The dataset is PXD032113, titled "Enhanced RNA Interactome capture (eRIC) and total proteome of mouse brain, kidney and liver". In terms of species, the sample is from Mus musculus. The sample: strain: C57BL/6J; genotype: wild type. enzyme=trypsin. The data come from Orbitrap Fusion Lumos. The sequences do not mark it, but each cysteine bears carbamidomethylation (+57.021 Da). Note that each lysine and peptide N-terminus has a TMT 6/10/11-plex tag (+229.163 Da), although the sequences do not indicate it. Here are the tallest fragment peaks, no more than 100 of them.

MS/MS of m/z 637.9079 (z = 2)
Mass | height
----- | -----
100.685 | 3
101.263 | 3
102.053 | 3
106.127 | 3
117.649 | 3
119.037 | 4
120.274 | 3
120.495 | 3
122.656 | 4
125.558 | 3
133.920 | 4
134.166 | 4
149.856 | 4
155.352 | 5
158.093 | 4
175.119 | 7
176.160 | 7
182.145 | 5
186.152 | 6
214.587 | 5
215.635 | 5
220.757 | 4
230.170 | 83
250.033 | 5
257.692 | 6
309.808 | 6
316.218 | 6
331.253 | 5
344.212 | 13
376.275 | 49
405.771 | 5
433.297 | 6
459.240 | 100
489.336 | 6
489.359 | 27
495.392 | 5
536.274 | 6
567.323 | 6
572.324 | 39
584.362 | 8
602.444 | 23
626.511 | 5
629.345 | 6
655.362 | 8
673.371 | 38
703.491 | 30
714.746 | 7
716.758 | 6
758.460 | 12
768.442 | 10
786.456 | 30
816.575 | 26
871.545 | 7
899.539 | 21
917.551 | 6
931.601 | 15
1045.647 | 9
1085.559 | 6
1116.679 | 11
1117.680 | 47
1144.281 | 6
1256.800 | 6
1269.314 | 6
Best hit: NDITLLK
How sure: 0.50
Alternatives: NDLTLLK (confidence 0.50)
The I/L forms fit the peaks equally well.
Fragment ions for the first candidate: 376.275 = y1 | 489.359 = y2 | 602.444 = y3 | 703.491 = y4 | 816.575 = y5 | 931.601 = y6 | 344.212 = b1 | 459.240 = b2 | 572.324 = b3 | 673.371 = b4 | 786.456 = b5 | 899.539 = b6 | 655.362 = b4-H2O | 768.442 = b5-H2O | 316.218 = a1 | 758.460 = a5 | 871.545 = a6 | 230.170 = tag ion